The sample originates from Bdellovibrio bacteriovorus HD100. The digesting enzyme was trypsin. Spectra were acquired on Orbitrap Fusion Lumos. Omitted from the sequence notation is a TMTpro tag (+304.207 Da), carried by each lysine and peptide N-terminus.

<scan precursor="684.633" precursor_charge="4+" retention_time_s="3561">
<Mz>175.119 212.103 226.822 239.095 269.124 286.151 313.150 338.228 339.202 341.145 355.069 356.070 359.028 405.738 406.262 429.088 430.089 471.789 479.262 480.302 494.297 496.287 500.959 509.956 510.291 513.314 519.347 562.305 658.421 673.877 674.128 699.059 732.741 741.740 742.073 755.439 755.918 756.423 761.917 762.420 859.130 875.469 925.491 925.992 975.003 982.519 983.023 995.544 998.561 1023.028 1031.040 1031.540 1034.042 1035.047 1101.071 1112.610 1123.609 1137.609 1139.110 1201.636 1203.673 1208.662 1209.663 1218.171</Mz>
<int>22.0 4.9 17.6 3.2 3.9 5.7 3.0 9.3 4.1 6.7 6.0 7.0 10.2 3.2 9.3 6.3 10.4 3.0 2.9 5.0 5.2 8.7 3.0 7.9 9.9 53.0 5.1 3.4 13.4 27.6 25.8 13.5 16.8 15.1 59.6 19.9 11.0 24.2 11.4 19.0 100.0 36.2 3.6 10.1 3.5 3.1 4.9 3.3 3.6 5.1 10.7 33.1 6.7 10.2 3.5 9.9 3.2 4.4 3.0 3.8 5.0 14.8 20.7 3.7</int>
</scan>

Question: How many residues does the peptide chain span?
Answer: 21 residues in total.

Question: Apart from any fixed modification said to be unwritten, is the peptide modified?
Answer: None to report.

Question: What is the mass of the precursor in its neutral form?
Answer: The value is 2734.503 Da, the product of (m/z − 1.00728) and 4.

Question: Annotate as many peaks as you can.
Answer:
mz,ion
175.119,y1 +R
513.314,y4 +PLQ
755.439,y6 +LE
1208.662,y10
761.917,y13^2 +SAR
925.491,y16^2 +TPE
982.519,y17^2 +N
1031.040,y18^2 +P
406.262,b1 +T
519.347,b2 +I
338.228,b3^2 +R
494.297,b6^2 +PNT
509.956,b11^3
741.740,b17^3
286.151,y2-17
496.287,y4-17
673.877,y11-18^2
658.421,b3-17
755.918,b11-17^2
925.992,b14-17^2
313.150,int PNT
339.202,int PLQ
341.145,int PNE
510.291,b11^3 iso1
762.420,y13^2 iso1
983.023,y17^2 iso1
1209.663,y10 iso1

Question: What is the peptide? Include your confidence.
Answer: TIRPNTPESARPNEILEPLQR
Confidence: 0.99
Other contenders: none

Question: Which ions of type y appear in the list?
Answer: y1, y4, y6, y10, y13, y16, y17 and y18.

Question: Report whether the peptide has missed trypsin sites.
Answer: None were missed.